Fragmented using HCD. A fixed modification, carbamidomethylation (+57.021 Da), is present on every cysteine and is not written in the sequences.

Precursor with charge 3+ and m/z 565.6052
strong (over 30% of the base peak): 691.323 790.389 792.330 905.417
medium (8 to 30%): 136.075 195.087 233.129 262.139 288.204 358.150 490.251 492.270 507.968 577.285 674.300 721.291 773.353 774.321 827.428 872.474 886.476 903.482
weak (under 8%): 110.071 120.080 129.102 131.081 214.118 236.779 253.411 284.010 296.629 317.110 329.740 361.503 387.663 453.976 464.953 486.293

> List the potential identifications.
GHYFDTAIVNSDLDK
Posterior probability: 0.99
Other contenders: -

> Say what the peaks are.
110.071  H immonium
120.080  F immonium
129.102  y(1)-H2O+
136.075  Y immonium
195.087  b(2)+
214.118  int(VN)
262.139  y(2)+
317.110  int(NSD)
358.150  b(3)+
387.663  b(7)-H2O++
490.251  y(4)+
577.285  y(5)+
674.300  y(6)-NH3+
691.323  y(6)+
721.291  b(6)+
774.321  b(7)-H2O+
790.389  y(7)+
792.330  b(7)+
903.482  y(8)+
905.417  b(8)+